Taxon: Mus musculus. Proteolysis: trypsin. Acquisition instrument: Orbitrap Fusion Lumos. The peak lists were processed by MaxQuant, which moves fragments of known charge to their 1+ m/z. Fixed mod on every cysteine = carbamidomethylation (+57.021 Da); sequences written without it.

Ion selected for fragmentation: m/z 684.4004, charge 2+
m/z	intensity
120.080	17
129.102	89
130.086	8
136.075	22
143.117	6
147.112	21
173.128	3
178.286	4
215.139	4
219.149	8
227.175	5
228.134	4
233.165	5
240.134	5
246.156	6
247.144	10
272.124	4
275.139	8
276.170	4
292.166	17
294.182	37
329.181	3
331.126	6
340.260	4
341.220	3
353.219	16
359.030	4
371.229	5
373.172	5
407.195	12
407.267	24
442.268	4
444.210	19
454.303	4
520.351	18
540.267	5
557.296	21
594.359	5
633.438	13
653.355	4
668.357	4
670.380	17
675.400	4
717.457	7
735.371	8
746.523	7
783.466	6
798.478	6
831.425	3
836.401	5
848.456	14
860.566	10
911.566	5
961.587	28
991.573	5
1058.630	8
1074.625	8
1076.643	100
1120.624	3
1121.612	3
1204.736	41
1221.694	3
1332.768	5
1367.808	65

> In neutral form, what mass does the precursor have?
The neutral mass is 1366.786 Da, from (m/z − 1.00728) × 2.

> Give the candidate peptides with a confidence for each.
YKDTNLLILFK
P(correct): 0.99

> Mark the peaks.
immonium F = 120.08; y1-H2O = 129.10; y1-NH3 = 130.09; immonium Y = 136.08; y1 = 147.11; internal LL = 227.18; internal NL = 228.13; b2-NH3 = 275.14; y2-H2O = 276.17; b2 = 292.17; y2 = 294.18; internal TNL = 329.18; internal DTN = 331.13; internal LLI = 340.26; internal NLL = 341.22; b3 = 407.20; y3 = 407.27; internal TNLL = 442.27; internal DTNL = 444.21; internal NLLI = 454.30; y4 = 520.35; y10-NH3++ = 594.36; y5 = 633.44; prec-H2O++ = 675.40; b6 = 735.37; y6 = 746.52; b7-NH3 = 831.43; b7 = 848.46; y7 = 860.57; y9-H2O = 1058.63; b9 = 1074.63; y9 = 1076.64; y10 = 1204.74; b10 = 1221.69; prec = 1367.81

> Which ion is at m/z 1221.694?
m/z 1221.694 is b10: the first 10 residues (YKDTNLLILF), charge 1+.